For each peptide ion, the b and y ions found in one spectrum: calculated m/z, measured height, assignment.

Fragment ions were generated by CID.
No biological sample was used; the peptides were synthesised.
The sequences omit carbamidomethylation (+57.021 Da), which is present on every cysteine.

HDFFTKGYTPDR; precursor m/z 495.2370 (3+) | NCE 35
175.119=150 y1
194.103=20 y3^2+
244.627=10 y4^2+
253.093=260 b2
290.146=10 y2
326.158=10 y5^2+
387.199=330 y3
388.690=70 b6^2+
400.162=70 b3
417.201=80 b7^2+
418.717=130 y7^2+
469.241=90 y8^2+
488.246=310 y4
542.775=90 y9^2+
547.230=160 b4
549.256=60 b9^2+
597.783=20 b10^2+
616.309=509 y10^2+
648.278=320 b5
651.310=200 y5
655.296=380 b11^2+
673.822=569 y11^2+
708.331=999 y6
776.373=130 b6
836.426=40 y7
937.474=20 y8
996.457=10 b8

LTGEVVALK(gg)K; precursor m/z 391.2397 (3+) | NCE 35
147.113=60 y1
215.139=220 b2
251.671=100 y3^2+
287.190=400 y4^2+
336.724=160 y5^2+
401.203=20 b4
450.779=20 y7^2+
479.290=999 y8^2+
500.271=430 b5
502.335=430 y3
513.303=30 b9^2+
529.814=549 y9^2+
573.372=649 y4
599.340=230 b6
670.377=90 b7
672.440=70 y5

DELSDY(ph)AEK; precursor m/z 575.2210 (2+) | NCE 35
245.077=440 b2
276.155=20 y2
347.193=20 y3
358.161=200 b3
445.193=90 b4
453.186=280 y7^2+
517.708=50 y8^2+
560.220=50 b5
590.222=90 y4
705.249=180 y5
792.281=999 y6
803.250=20 b6
874.287=20 b7
905.365=519 y7
1003.329=70 b8

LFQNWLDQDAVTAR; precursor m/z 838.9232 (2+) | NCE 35
246.156=60 y2
261.160=60 b2
347.204=779 y3
389.218=60 b3
438.215=10 y8^2+
446.272=280 y4
494.757=20 y9^2+
503.261=150 b4
517.309=240 y5
587.796=10 y10^2+
632.336=310 y6
644.818=140 y11^2+
689.341=410 b5
708.847=699 y12^2+
760.395=450 y7
782.381=200 y13^2+
802.425=260 b6
875.422=959 y8
917.452=190 b7
988.506=999 y9
1045.510=150 b8
1160.537=110 b9
1174.585=320 y10
1231.574=150 b10
1288.628=440 y11
1330.643=539 b11
1416.687=50 y12
1431.690=70 b12
1502.727=70 b13

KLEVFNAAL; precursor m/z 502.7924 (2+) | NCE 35
203.139=100 y2
242.186=20 b2
274.176=20 y3
366.208=10 b6^2+
371.229=130 b3
388.219=120 y4
401.727=340 b7^2+
437.245=969 b8^2+
470.297=240 b4
535.287=130 y5
617.366=150 b5
634.356=70 y6
731.409=80 b6
763.398=30 y7
802.446=490 b7
873.483=999 b8

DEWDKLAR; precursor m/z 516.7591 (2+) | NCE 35
175.119=60 y1
244.171=50 y4^2+
245.077=130 b2
246.156=110 y2
301.685=100 y5^2+
359.240=270 y3
394.724=999 y6^2+
431.156=70 b3
459.246=559 y7^2+
487.335=450 y4
546.183=80 b4
602.362=809 y5
674.278=20 b5
787.362=60 b6
788.441=310 y6
858.399=50 b7

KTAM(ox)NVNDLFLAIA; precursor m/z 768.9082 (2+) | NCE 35
387.260=10 y4
448.222=10 b4
534.329=10 y5
632.324=80 b11^2+
661.334=60 b6
667.842=999 b12^2+
724.384=959 b13^2+
1003.488=30 b9
1150.556=50 b10
1263.640=50 b11
1334.677=60 b12

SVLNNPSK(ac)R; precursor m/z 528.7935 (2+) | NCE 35
175.119=80 y1
187.108=90 b2
300.192=120 b3
322.180=10 y5^2+
345.224=80 y2
379.201=50 y6^2+
414.235=210 b4
432.257=60 y3
435.743=999 y7^2+
485.277=30 y8^2+
625.330=10 b6
643.352=370 y5
712.362=20 b7
757.395=360 y6
870.479=170 y7
882.468=30 b8

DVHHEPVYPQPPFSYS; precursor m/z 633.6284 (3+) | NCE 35
269.113=30 y2
356.145=30 y3
407.696=50 b7^2+
489.220=190 b4
537.754=20 b9^2+
600.266=30 y5
601.783=999 b10^2+
618.263=30 b5
650.309=40 b11^2+
697.319=420 y6
698.836=190 b12^2+
772.370=270 b13^2+
814.384=50 b7
815.886=330 b14^2+
842.891=20 y14^2+
897.418=470 b15^2+
922.430=50 y8
977.448=130 b8
1085.494=20 y9

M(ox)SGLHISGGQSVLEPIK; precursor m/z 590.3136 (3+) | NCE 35
235.075=40 b2
243.650=30 y4^2+
300.192=10 y5^2+
328.165=30 b6^2+
349.726=40 y6^2+
357.250=240 y3
371.681=40 b7^2+
393.242=60 y7^2+
400.192=20 b8^2+
405.180=20 b4
428.703=80 b9^2+
457.271=40 y8^2+
485.782=10 y9^2+
486.292=280 y4
492.732=549 b10^2+
514.293=70 y10^2+
536.248=430 b11^2+
542.239=90 b5
557.809=110 y11^2+
599.376=999 y5
614.351=40 y12^2+
642.324=220 b13^2+
655.323=60 b6
682.880=50 y13^2+
698.445=430 y6
706.846=190 b14^2+
739.422=30 y14^2+
742.355=60 b7
755.372=50 b15^2+
767.933=120 y15^2+
785.477=589 y7
799.377=60 b8
811.914=180 b16^2+
856.398=80 b9
913.535=20 y8
970.557=30 y9
984.457=90 b10
1027.578=30 y10
1071.489=20 b11
1114.610=30 y11
1170.557=10 b12

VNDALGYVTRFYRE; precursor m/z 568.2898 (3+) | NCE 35
214.119=40 b2
329.146=50 b3
400.183=40 b4
436.225=30 y6^2+
467.225=30 y3
485.759=50 y7^2+
513.267=50 b5
545.288=30 b10^2+
595.801=440 y9^2+
614.293=20 y4
652.343=290 y10^2+
687.862=350 y11^2+
745.375=999 y12^2+
778.404=10 b13^2+
802.397=190 y13^2+
933.468=10 b9

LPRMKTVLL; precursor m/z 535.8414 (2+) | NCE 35
245.186=110 y2
313.694=20 b5^2+
364.218=20 b6^2+
367.245=20 b3
413.752=260 b7^2+
430.773=10 y7^2+
470.294=999 b8^2+
479.299=350 y8^2+
498.286=30 b4
573.397=10 y5
626.381=130 b5
704.438=10 y6
727.428=40 b6
826.497=290 b7
939.581=30 b8

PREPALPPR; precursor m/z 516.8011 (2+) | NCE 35
175.119=186 y1
240.632=46 b4^2+
241.658=46 y4^2+
254.161=325 b2
272.172=116 y2
276.150=70 b5^2+
325.703=46 y6^2+
332.692=46 b6^2+
369.224=395 y3
381.219=116 b7^2+
383.204=325 b3
390.224=70 y7^2+
429.745=46 b8^2+
468.275=232 y8^2+
480.257=70 b4
482.309=116 y4
551.294=116 b5
553.346=46 y5
650.398=999 y6
664.378=906 b6
761.430=163 b7
779.441=488 y7
858.483=139 b8